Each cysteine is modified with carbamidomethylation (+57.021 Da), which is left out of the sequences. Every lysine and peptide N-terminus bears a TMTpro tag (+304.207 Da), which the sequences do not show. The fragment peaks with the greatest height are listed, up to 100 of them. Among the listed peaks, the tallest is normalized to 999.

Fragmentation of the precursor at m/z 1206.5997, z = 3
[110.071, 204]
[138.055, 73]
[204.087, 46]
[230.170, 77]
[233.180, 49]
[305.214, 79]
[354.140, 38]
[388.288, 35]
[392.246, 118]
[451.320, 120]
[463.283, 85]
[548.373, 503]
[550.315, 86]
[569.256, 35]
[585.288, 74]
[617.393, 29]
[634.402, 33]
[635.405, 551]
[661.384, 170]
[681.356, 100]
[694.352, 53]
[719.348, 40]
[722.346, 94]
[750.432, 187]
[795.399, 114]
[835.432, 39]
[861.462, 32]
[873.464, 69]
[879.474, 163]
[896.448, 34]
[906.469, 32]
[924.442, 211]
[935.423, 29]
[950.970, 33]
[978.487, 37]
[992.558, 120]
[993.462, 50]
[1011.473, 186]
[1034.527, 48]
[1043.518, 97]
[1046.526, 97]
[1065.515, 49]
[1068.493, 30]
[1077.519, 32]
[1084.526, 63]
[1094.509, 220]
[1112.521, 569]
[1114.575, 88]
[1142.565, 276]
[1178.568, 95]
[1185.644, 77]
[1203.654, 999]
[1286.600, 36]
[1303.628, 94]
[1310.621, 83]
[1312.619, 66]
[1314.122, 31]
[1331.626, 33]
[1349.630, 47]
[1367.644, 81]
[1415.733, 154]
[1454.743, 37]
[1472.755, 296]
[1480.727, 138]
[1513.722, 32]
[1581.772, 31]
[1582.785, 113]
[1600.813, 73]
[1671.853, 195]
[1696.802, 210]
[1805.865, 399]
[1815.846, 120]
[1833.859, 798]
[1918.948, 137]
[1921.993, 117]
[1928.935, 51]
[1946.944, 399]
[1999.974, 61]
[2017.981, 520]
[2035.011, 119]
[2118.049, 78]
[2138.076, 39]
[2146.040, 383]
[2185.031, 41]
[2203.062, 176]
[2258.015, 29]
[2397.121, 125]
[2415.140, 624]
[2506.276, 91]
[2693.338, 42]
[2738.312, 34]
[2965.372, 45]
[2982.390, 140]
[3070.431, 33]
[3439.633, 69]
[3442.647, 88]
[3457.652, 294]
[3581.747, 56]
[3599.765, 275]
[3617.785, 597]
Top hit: SASMNESTPTGITDHIAQGPDPNLEDSPK
Assignment confidence: very strong, 99%
Runners-up: none
Modified residues: only the fixed ones
Chemical formula: C140[13C]14H247N37[15N]4O56S
Intensity explained: 77%
Bond coverage: 25 of 28
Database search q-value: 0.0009
Protein: OCIA domain-containing protein 1 (Ociad1, Q5XIG4)
Protein positions: 167-195
Organism: Rattus norvegicus
Observed mass: 3616.777 Da
Termini: one end was not made by the enzyme
Residues whose order the peaks leave open: P9-T10, P20-D21, P22-N23
Marked peaks: 110.071 [immonium H]; 305.214 [cleaved tag]; 354.140 [int(TDH)]; 392.246 [b1]; 451.320 [y1]; 463.283 [b2]; 548.373 [y2]; 550.315 [b3]; 569.256 [int(PNLED)]; 585.288 [int(PTGITD)]; 617.393 [y3-H2O]; 635.405 [y3]; 681.356 [b4]; 750.432 [y4]; 795.399 [b5]; 861.462 [y5-H2O]; 879.474 [y5]; 896.448 [a6]; 924.442 [b6]; 992.558 [y6]; 993.462 [b7-H2O]; 1011.473 [b7]; 1084.526 [a8]; 1094.509 [b8-H2O]; 1112.521 [b8]; 1185.644 [y8-H2O]; 1203.654 [y8]; 1310.621 [b10]; 1349.630 [b11-H2O]; 1367.644 [b11]; 1415.733 [y10]; 1454.743 [y11-H2O]; 1472.755 [y11]; 1480.727 [b12]; 1581.772 [b13]; 1600.813 [y12]; 1671.853 [y13]; 1696.802 [b14]; 1805.865 [a15]; 1815.846 [b15-H2O]; 1833.859 [b15]; 1918.948 [a16]; 1921.993 [y15]; 1928.935 [b16-H2O]; 1946.944 [b16]; 1999.974 [b17-H2O]; 2017.981 [b17]; 2118.049 [a18]; 2138.076 [y17]; 2146.040 [b18]; 2203.062 [b19]; 2397.121 [b21-H2O]; 2415.140 [b21]; 2506.276 [y21]; 2965.372 [b26-H2O]; 3070.431 [b27]; 3617.785 [p]

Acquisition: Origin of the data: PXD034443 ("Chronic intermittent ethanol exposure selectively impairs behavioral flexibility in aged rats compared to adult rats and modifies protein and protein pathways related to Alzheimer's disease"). Biological source: Rattus norvegicus. The sample: material: hippocampus; time: aged (70 weeks old at start); tmt mix: ethanol gavage and water gavage rats; fraction: 14. The enzyme used for digestion was trypsin. MS instrument: Q Exactive HF.